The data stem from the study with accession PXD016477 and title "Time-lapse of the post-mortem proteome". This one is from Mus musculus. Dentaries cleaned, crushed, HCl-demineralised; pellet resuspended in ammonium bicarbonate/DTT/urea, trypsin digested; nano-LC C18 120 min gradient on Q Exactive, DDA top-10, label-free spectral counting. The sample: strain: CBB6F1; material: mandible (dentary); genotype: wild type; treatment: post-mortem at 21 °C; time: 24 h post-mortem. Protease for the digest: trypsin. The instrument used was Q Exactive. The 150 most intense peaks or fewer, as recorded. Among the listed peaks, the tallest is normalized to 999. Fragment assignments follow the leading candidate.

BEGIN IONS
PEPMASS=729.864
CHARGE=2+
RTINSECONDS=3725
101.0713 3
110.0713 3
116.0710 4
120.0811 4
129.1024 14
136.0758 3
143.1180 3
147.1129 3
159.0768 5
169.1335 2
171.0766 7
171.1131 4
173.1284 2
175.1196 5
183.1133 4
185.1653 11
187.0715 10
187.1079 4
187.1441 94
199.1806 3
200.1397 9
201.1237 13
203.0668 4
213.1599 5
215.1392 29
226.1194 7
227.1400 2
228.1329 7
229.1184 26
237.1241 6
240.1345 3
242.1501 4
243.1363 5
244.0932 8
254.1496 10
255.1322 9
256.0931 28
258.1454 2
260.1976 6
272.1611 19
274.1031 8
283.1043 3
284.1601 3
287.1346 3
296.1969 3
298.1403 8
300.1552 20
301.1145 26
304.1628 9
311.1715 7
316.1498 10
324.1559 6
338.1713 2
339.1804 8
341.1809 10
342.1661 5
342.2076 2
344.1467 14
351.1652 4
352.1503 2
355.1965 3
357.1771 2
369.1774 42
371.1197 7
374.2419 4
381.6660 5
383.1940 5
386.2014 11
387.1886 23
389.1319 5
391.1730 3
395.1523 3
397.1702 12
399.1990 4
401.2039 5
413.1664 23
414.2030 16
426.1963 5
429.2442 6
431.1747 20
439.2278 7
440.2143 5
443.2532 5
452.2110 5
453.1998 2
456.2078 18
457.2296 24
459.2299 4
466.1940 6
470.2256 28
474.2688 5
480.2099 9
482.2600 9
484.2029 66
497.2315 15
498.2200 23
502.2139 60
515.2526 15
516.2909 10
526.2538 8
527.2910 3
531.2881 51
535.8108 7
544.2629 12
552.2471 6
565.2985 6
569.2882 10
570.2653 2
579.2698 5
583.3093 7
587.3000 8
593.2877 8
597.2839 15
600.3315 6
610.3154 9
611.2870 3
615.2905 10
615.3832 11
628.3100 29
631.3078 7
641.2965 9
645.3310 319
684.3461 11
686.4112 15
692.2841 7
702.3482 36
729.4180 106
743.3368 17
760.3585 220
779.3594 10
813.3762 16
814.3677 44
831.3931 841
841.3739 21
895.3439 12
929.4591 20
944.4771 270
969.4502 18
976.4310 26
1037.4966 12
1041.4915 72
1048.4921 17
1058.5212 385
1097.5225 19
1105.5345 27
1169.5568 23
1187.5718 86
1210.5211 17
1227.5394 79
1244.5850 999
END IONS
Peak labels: y(2) at 304.1628; y(4) at 474.2688; y(5) at 531.2881; y(6) at 645.3310; y(7) at 760.3585; y(8) at 831.3931; y(9) at 944.4771; y(10) at 1058.5212; y(11) at 1187.5718; y(12) at 1244.5850; b(2) at 215.1392; b(3) at 272.1611; b(4) at 401.2039; y(2)-17 at 287.1346; y(6)-17 at 628.3100; y(7)-17 at 743.3368; y(8)-18 at 813.3762; y(8)-17 at 814.3677; y(10)-17 at 1041.4915; y(11)-18 at 1169.5568; b(3)-18 at 254.1496; b(4)-18 at 383.1940; b(5)-18 at 497.2315; b(5)-17 at 498.2200; b(6)-18 at 610.3154; a(2) at 187.1441; int LG-28 at 143.1180; int GE-28 at 159.0768; int LG at 171.1131; int GE at 187.0715; int NI-28 at 200.1397; int NI at 228.1329; int EN at 244.0932; int GEN-18 at 283.1043; int LGE at 300.1552; int GEN at 301.1145; int ENI at 357.1771
Best hit: TLGENIADNGGLRE, very high
Chemical formula: C59H99N19O24 | Explained intensity: 73% | Bonds covered: 10 of 13 | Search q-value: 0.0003 | Protein: Phosphate-regulating neutral endopeptidase PHEX (Phex, P70669) | Residues: 639-652 | Measured neutral mass: 1457.713 Da | Residues whose order the peaks leave open: T1-L2, G11-L12, R13-E14